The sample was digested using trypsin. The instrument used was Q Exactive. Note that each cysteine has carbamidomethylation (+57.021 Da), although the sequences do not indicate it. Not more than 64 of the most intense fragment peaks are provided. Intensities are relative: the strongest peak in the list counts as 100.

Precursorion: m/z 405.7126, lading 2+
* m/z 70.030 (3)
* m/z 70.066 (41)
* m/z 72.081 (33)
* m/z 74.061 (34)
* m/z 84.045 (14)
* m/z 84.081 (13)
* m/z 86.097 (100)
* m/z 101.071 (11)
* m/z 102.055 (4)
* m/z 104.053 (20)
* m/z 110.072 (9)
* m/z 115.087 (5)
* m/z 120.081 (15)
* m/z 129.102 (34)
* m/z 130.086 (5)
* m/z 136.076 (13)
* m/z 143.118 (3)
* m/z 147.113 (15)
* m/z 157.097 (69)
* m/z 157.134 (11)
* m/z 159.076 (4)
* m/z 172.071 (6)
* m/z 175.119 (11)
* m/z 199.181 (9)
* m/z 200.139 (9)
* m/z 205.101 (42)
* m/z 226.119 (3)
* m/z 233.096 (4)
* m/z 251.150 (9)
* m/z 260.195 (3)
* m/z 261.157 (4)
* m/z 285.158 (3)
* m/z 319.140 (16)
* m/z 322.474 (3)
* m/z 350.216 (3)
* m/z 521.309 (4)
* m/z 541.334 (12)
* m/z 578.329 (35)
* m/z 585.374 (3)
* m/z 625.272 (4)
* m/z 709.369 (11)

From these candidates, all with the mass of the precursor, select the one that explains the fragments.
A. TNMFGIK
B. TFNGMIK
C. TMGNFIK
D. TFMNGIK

Candidate C. b and y ions that find a matching peak: 3 for A, 3 for B, 7 for C and 3 for D.

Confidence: near certain, 98%
Ions assigned:
a1 74.06
K-NH3 immonium 84.08
L/I immonium 86.10
M immonium 104.05
F immonium 120.08
y1-H2O 129.10
y1-NH3 130.09
y1 147.11
internal GN 172.07
a2 205.10
b2 233.10
y2 260.20
y4^2 261.16
internal GNF 319.14
y4 521.31
y5 578.33
y6 709.37